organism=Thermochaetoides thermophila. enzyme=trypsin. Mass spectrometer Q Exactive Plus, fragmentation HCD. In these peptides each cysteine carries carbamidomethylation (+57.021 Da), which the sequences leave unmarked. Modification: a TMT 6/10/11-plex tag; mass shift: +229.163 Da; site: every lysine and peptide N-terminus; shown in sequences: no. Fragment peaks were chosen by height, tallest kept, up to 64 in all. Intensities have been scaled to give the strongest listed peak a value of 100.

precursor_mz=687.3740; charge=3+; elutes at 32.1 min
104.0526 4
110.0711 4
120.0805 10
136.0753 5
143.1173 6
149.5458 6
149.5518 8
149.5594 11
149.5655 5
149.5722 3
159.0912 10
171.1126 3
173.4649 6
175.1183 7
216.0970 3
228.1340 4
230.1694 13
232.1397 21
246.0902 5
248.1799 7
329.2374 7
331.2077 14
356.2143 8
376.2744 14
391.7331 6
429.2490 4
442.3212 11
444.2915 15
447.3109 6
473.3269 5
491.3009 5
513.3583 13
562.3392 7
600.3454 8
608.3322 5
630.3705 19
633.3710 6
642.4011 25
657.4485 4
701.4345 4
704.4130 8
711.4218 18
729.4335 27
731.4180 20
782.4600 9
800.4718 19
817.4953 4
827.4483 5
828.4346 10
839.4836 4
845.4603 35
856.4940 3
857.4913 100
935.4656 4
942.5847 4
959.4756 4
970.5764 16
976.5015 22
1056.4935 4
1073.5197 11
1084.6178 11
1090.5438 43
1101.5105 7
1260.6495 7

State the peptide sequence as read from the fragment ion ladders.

The neutral mass is 2059.100 Da for the 3+ precursor at m/z 687.3740.

y ladder, read from the C-terminal end, beginning with water plus a proton (19.018):
y1 175.1183: +156.1005 = R
y2 232.1397: +57.0214 = G
y3 331.2077: +99.0680 = V
y4 444.2915: +113.0838 = L/I
y5 630.3705: +186.0790 = W
y6 731.4180: +101.0475 = T
y7 845.4603: +114.0423 = N
y8 976.5015: +131.0412 = M
y9 1090.5438: +114.0423 = N
y11 1260.6495: +170.1057 = maybe A + V, or G + L/I; order not shown
Intact peptide (MH+) less the final y ion: 799.46 = a gap, left open

b series (read from the N-terminus; start 1.007, a proton):
b1 329.2374: +328.2301 = V with the terminal +229.16
b2 442.3212: +113.0838 = L/I
b3 513.3583: +71.0371 = A
b4 642.4011: +129.0428 = E
b5 729.4335: +87.0324 = S
b6 800.4718: +71.0383 = A
b7 857.4913: +57.0195 = G
b8 970.5764: +113.0851 = L/I
b9 1084.6178: +114.0414 = N

The match is the peptide VLAESAGINMNTWIVGR. Its calculated mass is 2059.109 Da. Caveat: nothing in these steps tells L from I.

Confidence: confident, 99%
Peak labels: {"857.4913": "b7", "1090.5438": "y9", "845.4603": "y7", "729.4335": "b5", "642.4011": "b4", "976.5015": "y8", "232.1397": "y2", "731.4180": "y6", "800.4718": "b6", "630.3705": "y5", "711.4218": "b5-18", "970.5764": "b8", "444.2915": "y4", "331.2077": "y3", "230.1694": "intact tag", "513.3583": "b3", "442.3212": "b2", "1073.5197": "y9-17", "1084.6178": "b9", "828.4346": "y7-17", "159.0912": "immonium W", "782.4600": "b6-18", "329.2374": "b1", "175.1183": "y1", "1260.6495": "y11", "143.1173": "int(GI-28)", "246.0902": "int(NM)", "827.4483": "y7-18", "942.5847": "a8", "959.4756": "y8-17", "701.4345": "a5", "104.0526": "immonium M", "228.1340": "int(IN)", "839.4836": "b7-18", "171.1126": "int(GI)", "216.0970": "int(NT)"}